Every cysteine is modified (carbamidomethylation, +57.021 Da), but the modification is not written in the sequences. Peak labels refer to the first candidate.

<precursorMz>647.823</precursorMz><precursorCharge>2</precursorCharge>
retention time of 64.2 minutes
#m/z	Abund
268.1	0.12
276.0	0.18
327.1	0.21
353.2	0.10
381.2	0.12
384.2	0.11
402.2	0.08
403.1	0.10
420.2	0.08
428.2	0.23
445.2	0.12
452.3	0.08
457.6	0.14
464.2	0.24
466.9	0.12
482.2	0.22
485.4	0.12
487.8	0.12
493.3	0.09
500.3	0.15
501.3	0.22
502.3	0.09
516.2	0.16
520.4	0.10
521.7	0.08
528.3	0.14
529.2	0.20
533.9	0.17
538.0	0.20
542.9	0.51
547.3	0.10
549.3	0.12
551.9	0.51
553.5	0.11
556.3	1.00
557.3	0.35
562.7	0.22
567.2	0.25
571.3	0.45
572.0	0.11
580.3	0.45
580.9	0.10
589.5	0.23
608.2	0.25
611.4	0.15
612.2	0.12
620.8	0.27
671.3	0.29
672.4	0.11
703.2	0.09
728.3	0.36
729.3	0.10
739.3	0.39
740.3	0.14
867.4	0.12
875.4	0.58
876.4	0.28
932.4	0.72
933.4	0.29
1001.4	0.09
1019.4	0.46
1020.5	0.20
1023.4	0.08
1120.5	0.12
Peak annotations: 276.0 = y(3) | 420.2 = y(5) | 567.2 = y(6) | 739.3 = y(8) | 867.4 = y(10) | 1023.4 = y(11) | 428.2 = b(4) | 485.4 = b(5) | 556.3 = b(6) | 671.3 = b(7) | 728.3 = b(8) | 875.4 = b(9) | 932.4 = b(10) | 1019.4 = b(11) | 1120.5 = b(12) | 1001.4 = b(11)-H2O | 528.3 = a(6) | 557.3 = b(6) iso1 | 672.4 = b(7) iso1 | 729.3 = b(8) iso1 | 740.3 = y(8) iso1 | 876.4 = b(9) iso1 | 933.4 = b(10) iso1 | 1020.5 = b(11) iso1
Candidates:
1. ATVRGAN(+0.98)GFGSTGV: confident
Share of listed intensity explained: 48%
Cleavages seen: 10 of 13
Precursor neutral mass: 1293.631 Da
Order not shown by the fragments: A1-V3, G13-V14

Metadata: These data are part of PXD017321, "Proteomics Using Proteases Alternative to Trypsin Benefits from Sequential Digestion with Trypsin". The sample derives from Schizosaccharomyces pombe OY26. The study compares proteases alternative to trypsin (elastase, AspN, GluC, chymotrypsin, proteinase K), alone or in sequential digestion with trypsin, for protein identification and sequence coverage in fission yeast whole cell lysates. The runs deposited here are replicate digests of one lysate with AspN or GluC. Sample conditions: strain: oy26; material: whole cell lysate; extract: in-gel digest with GluC. Digestion of the proteins employed Glu-C. The peptide ions were fragmented by CID; the mass spectrometer was LTQ Orbitrap Elite. Expect fragment mass errors of up to 0.5 m/z.